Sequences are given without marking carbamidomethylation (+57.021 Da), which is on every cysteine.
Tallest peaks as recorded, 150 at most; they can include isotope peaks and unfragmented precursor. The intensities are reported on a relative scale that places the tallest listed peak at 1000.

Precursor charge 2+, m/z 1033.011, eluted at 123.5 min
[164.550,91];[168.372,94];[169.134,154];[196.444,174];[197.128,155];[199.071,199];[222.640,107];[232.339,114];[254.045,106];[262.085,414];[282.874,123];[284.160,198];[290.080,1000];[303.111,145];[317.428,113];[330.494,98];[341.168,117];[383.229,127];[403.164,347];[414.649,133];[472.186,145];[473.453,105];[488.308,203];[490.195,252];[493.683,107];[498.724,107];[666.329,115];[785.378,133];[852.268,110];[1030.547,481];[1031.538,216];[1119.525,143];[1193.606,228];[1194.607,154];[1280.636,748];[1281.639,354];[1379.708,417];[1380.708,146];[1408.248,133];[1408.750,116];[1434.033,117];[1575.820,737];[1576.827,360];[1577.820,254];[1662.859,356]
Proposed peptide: CEISPVVSYGGEGLEELVK
ID confidence: very likely, 90%
Elemental formula: C90H145N21O32S | Cleavages seen: 8 of 18 | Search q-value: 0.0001 | Neutral mass: 2064.007 Da
Fragment ions: 169.134: internal PV-CO | 197.128: internal PV | 262.085: a2 | 284.160: internal SPV | 290.080: b2 | 383.229: internal SPVV | 403.164: b3 | 472.186: b4-H2O | 488.308: y4 | 490.195: b4 | 785.378: b7 | 1030.547: y10 | 1193.606: y11 | 1194.607: y11 iso1 | 1280.636: y12 | 1281.639: y12 iso1 | 1379.708: y13 | 1380.708: y13 iso1 | 1575.820: y15 | 1576.827: y15 iso1 | 1577.820: y15 iso2 | 1662.859: y16

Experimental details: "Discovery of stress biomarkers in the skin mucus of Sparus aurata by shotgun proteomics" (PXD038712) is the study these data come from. Taxon: Sparus aurata. Sample details: material: skin mucus; treatment: hypoxia. Digestion was done with trypsin. Acquisition was done on Q Exactive.